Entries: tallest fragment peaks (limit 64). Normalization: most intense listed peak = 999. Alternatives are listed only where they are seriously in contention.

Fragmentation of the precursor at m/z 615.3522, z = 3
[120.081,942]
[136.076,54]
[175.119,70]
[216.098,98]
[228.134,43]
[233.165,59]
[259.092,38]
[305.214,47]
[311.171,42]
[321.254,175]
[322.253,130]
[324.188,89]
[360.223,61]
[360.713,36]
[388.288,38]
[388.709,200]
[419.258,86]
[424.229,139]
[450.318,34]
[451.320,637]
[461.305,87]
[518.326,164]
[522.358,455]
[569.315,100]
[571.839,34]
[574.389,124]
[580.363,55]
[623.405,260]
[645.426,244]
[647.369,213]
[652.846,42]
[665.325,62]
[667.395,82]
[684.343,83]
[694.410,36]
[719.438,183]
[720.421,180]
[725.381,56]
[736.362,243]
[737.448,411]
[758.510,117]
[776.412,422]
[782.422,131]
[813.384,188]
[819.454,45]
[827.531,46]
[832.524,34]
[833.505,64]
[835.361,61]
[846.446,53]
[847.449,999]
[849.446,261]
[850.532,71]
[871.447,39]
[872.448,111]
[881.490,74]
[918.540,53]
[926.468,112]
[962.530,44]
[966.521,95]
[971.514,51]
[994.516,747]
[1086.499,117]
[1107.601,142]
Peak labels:
451.320 → y1 +K[TMTpro]
522.358 → y2 +A
623.405 → y3 +T
737.448 → y4 +N
850.532 → y5 +I
419.258 → b1 +[TMTpro]-N
518.326 → b2 +V
647.369 → b3 +E
776.412 → b4 +E
847.449 → b5 +A
994.516 → b6 +F
1107.601 → b7 +I
719.438 → y4-H2O
720.421 → y4-NH3
360.223 → y4-H2O 2+
360.713 → y4-NH3 2+
832.524 → y5-H2O
833.505 → y5-NH3
819.454 → a5
966.521 → a6
216.098 → int. NT
228.134 → int. IN
259.092 → int. EE
120.081 → immonium F
305.214 → intact tag
Best hit: [TMTpro]-NVEEAFINTAK[TMTpro]
Match probability: 99%
Modifications: a TMTpro tag on the N-terminus and a TMTpro tag on K11
Formula: C70[13C]14H136N16[15N]4O25
Calculated monoisotopic mass: 1843.0337 Da
Mass error: +0.6 ppm
Matched intensity: 63%
Precursor neutral mass: 1843.035 Da
Order taken from the database: none

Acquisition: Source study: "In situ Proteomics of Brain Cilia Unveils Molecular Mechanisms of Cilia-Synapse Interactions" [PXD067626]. Sample: Mus musculus. Sample conditions: extract: streptavidin-enriched biotinylated proteins; fraction: fraction 5. The sample was digested using trypsin. Frag. method: HCD.